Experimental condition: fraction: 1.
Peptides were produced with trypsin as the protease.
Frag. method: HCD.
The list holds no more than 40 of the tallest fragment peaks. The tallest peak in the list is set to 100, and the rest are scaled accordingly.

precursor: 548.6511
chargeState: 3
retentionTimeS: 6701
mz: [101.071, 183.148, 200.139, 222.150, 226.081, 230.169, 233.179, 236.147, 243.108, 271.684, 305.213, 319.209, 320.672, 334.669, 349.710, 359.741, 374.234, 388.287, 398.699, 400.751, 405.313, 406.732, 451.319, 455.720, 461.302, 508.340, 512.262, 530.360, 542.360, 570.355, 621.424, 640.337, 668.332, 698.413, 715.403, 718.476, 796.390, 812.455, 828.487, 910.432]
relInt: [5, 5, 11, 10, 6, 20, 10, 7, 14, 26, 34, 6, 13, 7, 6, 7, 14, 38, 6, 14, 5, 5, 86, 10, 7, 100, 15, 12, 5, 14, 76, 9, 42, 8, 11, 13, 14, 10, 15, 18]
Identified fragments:
508.340	y2
451.319	y1
621.424	y3
668.332	b3
305.213	cleaved tag
910.432	b5
796.390	b4
243.108	int QN
570.355	b3-H3PO4
812.455	b5-H3PO4
640.337	a3
698.413	b4-H3PO4
101.071	immonium Q
Proposed peptide: [TMTpro]-S[Phospho]PVQNILGK[TMTpro], almost certain
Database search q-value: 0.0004
Measured neutral mass: 1642.931 Da